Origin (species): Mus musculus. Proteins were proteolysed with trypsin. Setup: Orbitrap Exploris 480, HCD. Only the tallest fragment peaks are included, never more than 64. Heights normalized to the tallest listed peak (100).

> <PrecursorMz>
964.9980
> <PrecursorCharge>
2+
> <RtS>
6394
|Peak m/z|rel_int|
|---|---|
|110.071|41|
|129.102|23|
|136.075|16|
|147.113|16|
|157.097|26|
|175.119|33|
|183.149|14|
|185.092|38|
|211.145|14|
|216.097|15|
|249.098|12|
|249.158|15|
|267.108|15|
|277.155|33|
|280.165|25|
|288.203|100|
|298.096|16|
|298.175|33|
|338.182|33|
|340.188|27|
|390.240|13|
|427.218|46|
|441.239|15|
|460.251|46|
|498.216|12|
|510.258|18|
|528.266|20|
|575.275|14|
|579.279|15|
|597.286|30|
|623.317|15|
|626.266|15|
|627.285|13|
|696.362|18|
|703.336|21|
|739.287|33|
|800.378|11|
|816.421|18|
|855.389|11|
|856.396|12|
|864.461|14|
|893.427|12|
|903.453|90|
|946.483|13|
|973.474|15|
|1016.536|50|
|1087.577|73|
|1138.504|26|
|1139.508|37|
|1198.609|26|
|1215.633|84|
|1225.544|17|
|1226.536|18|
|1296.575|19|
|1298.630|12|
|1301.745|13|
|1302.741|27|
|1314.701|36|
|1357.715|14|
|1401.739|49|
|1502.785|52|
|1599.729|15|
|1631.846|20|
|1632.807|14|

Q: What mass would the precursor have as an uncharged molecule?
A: It is 1927.981 Da, since (m/z − 1.00728) × 2 gives that value.

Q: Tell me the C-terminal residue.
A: Arginine (R)

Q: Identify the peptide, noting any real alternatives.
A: SPLETSVQAISLQDGDLR, 0.99

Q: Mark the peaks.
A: y2+ = 288.203 | y8+ = 903.453 | y11+ = 1215.633 | y10+ = 1087.577 | y14+ = 1502.785 | y9+ = 1016.536 | y13+ = 1401.739 | y4+ = 460.251 | b4+ = 427.218 | b2+ = 185.092 | y12+ = 1314.701 | b3+ = 298.175 | y1+ = 175.119 | b6-H2O+ = 597.286 | PLE internal = 340.188 | a2+ = 157.097 | y11-NH3+ = 1198.609 | b3-H2O+ = 280.165 | y6+ = 703.336 | b5+ = 528.266 | y7+ = 816.421 | b7-H2O+ = 696.362 | b5-H2O+ = 510.258 | y5+ = 575.275 | PL-CO internal = 183.149 | PL internal = 211.145

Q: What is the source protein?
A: Reduced folate transporter (Slc19a1, P41438), residues 467 to 484.

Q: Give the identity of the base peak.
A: m/z 288.203 is identified as y2+, representing the last 2 residues (LR), charge 1+.